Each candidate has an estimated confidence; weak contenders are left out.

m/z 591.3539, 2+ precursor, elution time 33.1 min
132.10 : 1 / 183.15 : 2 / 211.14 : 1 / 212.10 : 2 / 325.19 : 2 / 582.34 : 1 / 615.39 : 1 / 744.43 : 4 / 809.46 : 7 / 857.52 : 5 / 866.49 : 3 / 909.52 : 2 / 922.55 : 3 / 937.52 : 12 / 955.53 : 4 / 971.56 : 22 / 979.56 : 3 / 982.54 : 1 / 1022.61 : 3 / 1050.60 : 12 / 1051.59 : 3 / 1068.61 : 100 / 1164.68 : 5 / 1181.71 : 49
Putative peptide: IPNLERAKGAL (confidence 99%)
Modifications: none
Elemental formula: C52H92N16O15
Mass error: +0.4 ppm
Cleavages seen: 8 of 10
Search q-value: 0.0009
Observed mass: 1180.693 Da
Order not fixed by the main ion series: R6-K8
Interpreted peaks:
y1	132.10
a2	183.15
b2	211.14
internal-PN	212.10
b3	325.19
precursor-18^2	582.34
y6	615.39
y7	744.43
y8	857.52
b8	922.55
y9	971.56
b9	979.56
a10	1022.61
b10	1050.60
y10-17	1051.59
y10	1068.61

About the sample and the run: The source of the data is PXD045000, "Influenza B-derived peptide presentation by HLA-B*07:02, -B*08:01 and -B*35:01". Species sampled: Homo sapiens. Sample conditions: strain: C1R.B*07:02; material: B-lymphoblastoid cells; genotype: transfected with HLA-B*07:02; treatment: uninfected; extract: HLA class I peptides immunopurified with W6/32 antibody; fraction: pool 6. The peptides under study were measured in the absence of a protease digestion step. The instrument used was Q Exactive.